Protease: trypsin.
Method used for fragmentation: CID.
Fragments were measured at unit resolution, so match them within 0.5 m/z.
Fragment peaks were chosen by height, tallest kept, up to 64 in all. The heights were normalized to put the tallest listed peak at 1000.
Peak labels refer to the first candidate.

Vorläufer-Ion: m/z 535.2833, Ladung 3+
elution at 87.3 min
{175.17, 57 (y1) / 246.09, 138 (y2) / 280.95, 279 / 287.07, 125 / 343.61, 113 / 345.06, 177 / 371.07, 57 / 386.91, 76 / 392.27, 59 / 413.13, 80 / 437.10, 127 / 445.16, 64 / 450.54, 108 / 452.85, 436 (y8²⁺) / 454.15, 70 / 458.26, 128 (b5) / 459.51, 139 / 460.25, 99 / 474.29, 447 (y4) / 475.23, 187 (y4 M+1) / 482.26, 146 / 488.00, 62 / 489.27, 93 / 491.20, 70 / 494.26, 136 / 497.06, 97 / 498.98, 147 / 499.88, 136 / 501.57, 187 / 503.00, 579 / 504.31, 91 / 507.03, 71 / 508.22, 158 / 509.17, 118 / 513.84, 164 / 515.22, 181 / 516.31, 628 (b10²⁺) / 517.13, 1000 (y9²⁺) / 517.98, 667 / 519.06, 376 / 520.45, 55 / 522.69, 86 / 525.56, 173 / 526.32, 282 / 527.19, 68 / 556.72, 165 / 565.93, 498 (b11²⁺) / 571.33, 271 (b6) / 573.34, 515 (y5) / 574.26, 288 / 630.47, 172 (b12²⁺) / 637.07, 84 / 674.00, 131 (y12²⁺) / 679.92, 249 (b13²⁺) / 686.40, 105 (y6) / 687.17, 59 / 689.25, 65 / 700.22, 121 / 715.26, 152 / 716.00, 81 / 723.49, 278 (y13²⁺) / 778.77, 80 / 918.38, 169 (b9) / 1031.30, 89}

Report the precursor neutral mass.
M = (m/z − 1.00728) × 3 = 1602.828 Da.

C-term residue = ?
R, arginine.

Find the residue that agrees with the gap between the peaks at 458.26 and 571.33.
gap=113.07; residue=leucine or isoleucine (L/I); residue mass=113.08

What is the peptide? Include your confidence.
* GTVEALESMLVEVAR [confident]

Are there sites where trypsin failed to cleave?
No missed sites.

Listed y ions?
y1, y2, y4, y5, y6, y8, y9, y12 and y13.

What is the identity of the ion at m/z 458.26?
Peak m/z 458.26 -> b5: the first 5 residues (GTVEA), charge 1+.